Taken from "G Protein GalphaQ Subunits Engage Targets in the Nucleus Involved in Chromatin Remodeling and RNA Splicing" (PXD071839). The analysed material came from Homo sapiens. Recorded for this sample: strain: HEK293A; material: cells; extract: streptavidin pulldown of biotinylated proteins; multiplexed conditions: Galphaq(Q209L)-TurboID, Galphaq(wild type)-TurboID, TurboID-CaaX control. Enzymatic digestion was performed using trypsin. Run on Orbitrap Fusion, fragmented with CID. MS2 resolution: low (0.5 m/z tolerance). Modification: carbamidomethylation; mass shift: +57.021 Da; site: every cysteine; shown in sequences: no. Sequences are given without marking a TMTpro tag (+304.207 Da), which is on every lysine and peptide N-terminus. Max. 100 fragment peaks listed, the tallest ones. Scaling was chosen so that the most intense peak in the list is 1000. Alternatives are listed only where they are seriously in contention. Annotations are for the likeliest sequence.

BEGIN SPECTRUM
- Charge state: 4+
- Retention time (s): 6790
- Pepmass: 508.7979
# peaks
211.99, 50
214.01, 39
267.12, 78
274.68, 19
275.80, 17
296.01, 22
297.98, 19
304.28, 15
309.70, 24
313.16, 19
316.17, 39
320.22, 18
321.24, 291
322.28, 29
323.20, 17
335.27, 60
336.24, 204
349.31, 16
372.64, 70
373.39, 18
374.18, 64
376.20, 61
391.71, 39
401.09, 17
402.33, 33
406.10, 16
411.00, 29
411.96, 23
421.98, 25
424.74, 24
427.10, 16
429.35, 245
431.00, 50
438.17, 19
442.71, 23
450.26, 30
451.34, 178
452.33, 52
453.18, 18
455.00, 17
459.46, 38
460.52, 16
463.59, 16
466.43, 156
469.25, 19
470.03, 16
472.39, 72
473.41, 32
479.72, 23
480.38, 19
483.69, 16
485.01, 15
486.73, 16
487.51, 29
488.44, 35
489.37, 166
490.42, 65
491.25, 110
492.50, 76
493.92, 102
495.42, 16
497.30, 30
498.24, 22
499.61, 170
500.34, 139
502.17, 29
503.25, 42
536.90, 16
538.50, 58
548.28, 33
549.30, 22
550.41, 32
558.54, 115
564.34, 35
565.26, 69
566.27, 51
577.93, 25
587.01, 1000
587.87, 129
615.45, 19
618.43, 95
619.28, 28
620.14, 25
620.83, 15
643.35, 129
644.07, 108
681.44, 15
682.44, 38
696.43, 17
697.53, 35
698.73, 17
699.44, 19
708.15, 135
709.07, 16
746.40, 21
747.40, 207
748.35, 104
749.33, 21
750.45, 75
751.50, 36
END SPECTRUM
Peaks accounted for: 376.20 -> b1 | 429.35 -> y4^2 or y8^3 | 489.37 -> b2 | 490.42 -> b2 13C | 493.92 -> y5^2 | 558.54 -> y6^2 | 587.01 -> y7^2 | 618.43 -> b3 | 619.28 -> b3 13C | 643.35 -> y8^2 | 708.15 -> y9^2 | 747.40 -> b4 | 748.35 -> b4 13C
Top hit: ALEELGEELHKR - confident
Modifications: only the fixed ones; Formula: C77[13C]14H152N20[15N]4O27; Monoisotopic mass: 2031.1610 Da; Explained intensity: 39%; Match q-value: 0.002; Source protein: Kinesin-like protein KIF7 (KIF7, Q2M1P5); Residues: 928-939